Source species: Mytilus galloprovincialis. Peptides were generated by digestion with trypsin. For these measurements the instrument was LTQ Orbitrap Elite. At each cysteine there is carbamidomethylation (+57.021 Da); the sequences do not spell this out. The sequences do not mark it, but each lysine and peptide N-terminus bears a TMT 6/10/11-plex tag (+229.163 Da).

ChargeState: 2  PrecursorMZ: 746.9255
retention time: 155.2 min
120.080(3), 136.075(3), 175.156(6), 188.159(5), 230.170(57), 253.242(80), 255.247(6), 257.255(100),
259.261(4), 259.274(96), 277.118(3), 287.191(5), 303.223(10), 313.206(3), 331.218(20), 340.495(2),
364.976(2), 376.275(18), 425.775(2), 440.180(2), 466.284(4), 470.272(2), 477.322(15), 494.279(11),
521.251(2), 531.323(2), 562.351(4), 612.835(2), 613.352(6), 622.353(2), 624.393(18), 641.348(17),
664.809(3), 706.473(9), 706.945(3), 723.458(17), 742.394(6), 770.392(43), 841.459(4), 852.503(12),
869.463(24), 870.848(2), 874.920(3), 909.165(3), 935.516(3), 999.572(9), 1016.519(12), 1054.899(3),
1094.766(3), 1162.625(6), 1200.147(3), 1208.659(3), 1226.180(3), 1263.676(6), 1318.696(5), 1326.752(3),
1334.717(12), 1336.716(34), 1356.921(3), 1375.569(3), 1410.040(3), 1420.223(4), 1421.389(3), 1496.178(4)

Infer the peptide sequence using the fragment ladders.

The 2+ precursor at m/z 746.9255 corresponds to a neutral mass of 1491.836 Da.

y ions in order from the C-terminus, measured from water plus a proton (19.018):
y1 376.275: +357.257 = K(+229.16)
y2 477.322: +101.047 = T
y3 624.393: +147.071 = F
y4 723.458: +99.065 = V
y5 852.503: +129.045 = E
y6 999.572: +147.069 = F
y7 1162.625: +163.053 = Y
Whole peptide (MH+) minus the last y ion: 330.22 = T with the terminal +229.16

b-ion ladder, read starting at the N-terminus, from a single proton (1.007):
b1 331.218: +330.211 = T with the terminal +229.16
b2 494.279: +163.061 = Y
b3 641.348: +147.069 = F
b4 770.392: +129.044 = E
b5 869.463: +99.071 = V
b6 1016.519: +147.056 = F
Step from the last b ion to MH+ less water: 458.31 = a gap that may be K(+229.16) + T (this step gives no order)

matched_peptide = TYFEVFTK; calculated_mass = 1491.838 Da.

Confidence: 99%
Ions assigned:
y1 +K: 376.275
y2 +T: 477.322
y3 +F: 624.393
y4 +V: 723.458
y5 +E: 852.503
y6 +F: 999.572
y7 +Y: 1162.625
b1 +T: 331.218
b2 +Y: 494.279
b3 +F: 641.348
b4 +E: 770.392
b5 +V: 869.463
b6 +F: 1016.519
a1: 303.223
a2: 466.284
a3: 613.352
a4: 742.394
a5: 841.459
internal-YFE: 440.180
imm. F: 120.080
imm. Y: 136.075
cleaved tag: 230.170